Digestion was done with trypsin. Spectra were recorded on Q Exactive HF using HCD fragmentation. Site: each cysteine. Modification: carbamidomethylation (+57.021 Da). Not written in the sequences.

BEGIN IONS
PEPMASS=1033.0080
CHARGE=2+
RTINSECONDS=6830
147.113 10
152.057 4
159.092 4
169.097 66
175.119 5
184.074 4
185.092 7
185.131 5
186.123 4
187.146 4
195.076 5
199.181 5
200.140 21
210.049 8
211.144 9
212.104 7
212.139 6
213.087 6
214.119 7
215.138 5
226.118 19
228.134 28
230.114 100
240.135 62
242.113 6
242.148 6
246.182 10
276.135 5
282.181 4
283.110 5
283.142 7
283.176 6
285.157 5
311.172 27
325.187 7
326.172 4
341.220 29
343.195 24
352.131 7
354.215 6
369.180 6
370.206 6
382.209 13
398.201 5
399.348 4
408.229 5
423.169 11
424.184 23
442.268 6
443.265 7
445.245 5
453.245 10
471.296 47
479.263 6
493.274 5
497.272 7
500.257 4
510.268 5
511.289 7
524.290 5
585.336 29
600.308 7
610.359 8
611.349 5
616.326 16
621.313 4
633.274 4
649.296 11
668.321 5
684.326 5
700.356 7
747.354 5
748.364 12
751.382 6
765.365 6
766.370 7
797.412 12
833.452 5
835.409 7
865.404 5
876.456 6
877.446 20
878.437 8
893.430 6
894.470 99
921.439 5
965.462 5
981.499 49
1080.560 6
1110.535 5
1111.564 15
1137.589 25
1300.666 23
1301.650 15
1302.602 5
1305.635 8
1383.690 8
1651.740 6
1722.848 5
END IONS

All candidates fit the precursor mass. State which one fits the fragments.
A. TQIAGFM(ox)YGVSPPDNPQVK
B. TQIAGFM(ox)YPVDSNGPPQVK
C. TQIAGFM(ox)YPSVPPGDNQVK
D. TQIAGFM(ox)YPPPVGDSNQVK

Answer: A

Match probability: 99%
Assigned peaks: 147.113: y1 | 185.092: internal-SP | 185.131: internal-IA | 200.140: internal-QV-CO | 212.104: b2-H2O | 213.087: b2-NH3 | 226.118: internal-PQ | 228.134: internal-QV | 230.114: b2 | 242.148: internal-QI | 246.182: y2 | 276.135: internal-AGF | 325.187: b3-H2O | 326.172: b3-NH3 | 343.195: b3 | 352.131: internal-GFM(ox) | 370.206: internal-QIAG | 423.169: internal-AGFM(ox) | 424.184: internal-PPDN | 453.245: b5-H2O | 471.296: y4 | 585.336: y5 | 600.308: b6-H2O | 649.296: internal-PPDNPQ | 700.356: y6 | 747.354: b7-H2O | 765.365: b7 | 797.412: y7 | 876.456: y8-H2O | 877.446: y8-NH3 | 894.470: y8 | 981.499: y9 | 1080.560: y10 | 1137.589: y11 | 1300.666: y12 | 1301.650: b13-CH4SO | 1383.690: y13-CH4SO | 1722.848: y16